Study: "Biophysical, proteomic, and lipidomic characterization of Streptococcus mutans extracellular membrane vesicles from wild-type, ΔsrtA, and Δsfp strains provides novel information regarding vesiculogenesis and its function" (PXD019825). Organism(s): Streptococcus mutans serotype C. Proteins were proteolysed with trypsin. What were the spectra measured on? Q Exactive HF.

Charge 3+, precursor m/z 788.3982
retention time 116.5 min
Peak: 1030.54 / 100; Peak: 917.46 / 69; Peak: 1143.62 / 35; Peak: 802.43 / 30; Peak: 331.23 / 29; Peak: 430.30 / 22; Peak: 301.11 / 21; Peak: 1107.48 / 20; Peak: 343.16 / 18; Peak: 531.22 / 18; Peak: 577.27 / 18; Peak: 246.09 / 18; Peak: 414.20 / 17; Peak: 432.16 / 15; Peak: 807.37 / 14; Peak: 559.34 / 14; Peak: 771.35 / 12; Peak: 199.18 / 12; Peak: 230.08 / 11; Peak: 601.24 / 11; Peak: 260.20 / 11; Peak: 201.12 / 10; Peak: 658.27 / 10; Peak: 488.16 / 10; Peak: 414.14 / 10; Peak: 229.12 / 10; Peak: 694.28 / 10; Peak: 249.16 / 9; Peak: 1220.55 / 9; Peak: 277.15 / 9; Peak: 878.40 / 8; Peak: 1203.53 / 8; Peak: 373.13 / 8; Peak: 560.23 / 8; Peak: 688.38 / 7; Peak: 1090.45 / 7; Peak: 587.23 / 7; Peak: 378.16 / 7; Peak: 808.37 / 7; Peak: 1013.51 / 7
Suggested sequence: GGMADVYLANDLILDNEEVAIK, 99%
Calculated mass: 2362.1726 Da | Mass error: +0.1 ppm | Share of listed intensity explained: 87% | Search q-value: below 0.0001 | Source protein: Serine/threonine-protein kinase StkP (pknB, A0AAX1K050) | Residues: 21-42 | Protein's organism: Streptococcus mutans | Observed mass: 2362.173 Da | Order not shown by the fragments: G1-M3, A4-D5, N10-D11, I21-K22
Peak annotations: internal-DL-CO (201.12) | internal-DL (229.12) | internal-ND (230.08) | b3 (246.09) | internal-YL-CO (249.16) | y2 (260.20) | internal-YL (277.15) | internal-AND (301.11) | y3 (331.23) | internal-NDL (343.16) | internal-NEE (373.13) | internal-DVY (378.16) | b5-H2O (414.14) | internal-LAND (414.20) | y4 (430.30) | b5 (432.16) | internal-DNEE (488.16) | b6 (531.22) | y5 (559.34) | y6 (688.38) | b7 (694.28) | y7 (802.43) | b8 (807.37) | b9 (878.40) | y8 (917.46) | y9-NH3 (1013.51) | y9 (1030.54) | b11-NH3 (1090.45) | b11 (1107.48) | y10 (1143.62) | b12-NH3 (1203.53) | b12 (1220.55)